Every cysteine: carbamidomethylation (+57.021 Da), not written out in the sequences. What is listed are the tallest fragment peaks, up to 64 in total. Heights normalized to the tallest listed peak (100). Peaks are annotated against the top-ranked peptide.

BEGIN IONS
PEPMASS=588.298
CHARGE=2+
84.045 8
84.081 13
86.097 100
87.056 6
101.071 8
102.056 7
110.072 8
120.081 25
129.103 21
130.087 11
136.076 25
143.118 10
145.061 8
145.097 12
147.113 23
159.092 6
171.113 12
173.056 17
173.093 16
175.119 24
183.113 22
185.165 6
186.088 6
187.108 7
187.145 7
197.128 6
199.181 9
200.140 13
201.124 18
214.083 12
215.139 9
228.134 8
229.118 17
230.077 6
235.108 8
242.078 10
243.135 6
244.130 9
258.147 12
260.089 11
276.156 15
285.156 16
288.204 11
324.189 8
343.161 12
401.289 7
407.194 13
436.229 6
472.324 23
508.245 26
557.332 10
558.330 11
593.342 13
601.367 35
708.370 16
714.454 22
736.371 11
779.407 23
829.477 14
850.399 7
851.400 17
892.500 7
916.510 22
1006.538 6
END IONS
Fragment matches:
175.119 → y1 +R
288.204 → y2 +L
401.289 → y3 +L
472.324 → y4 +A
601.367 → y5 +E
714.454 → y6 +L
829.477 → y7 +D
916.510 → y8 +S
173.056 → b2 +DG
260.089 → b3 +S
242.078 → b3-H2O
145.061 → a2
84.045 → imm(E-H2O)
86.097 → imm(L/I)
102.056 → imm(E)
Proposed sequence: DGSSDLEALLR [almost certain, 99%]
Modifications: none
Elemental formula: C48H82N14O20
Monoisotopic mass: 1174.5830 Da
Intensity explained: 35%
Protein match: Cytoskeleton assembly control protein SLA2 (SMACR_05400, A0A8S8ZMF4)
Protein's organism: Sordaria macrospora
Residues the ladder does not order: D1-G2

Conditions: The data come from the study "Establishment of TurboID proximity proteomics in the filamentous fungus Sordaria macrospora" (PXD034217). The sample analysed here came from Sordaria macrospora. Conditions of this sample: material: mycelium; medium: Sordaria Westergaard's medium with 50 nM biotin and 40 mg/L arginine; time: 4 days growth; treatment: biotin boost 10 µM, 30 min; extract: biotin affinity purification (Strep-Tactin). Digestion enzyme: trypsin. Acquisition instrument: Q Exactive HF. The peak lists were processed by MaxQuant, which moves fragments of known charge to their 1+ m/z.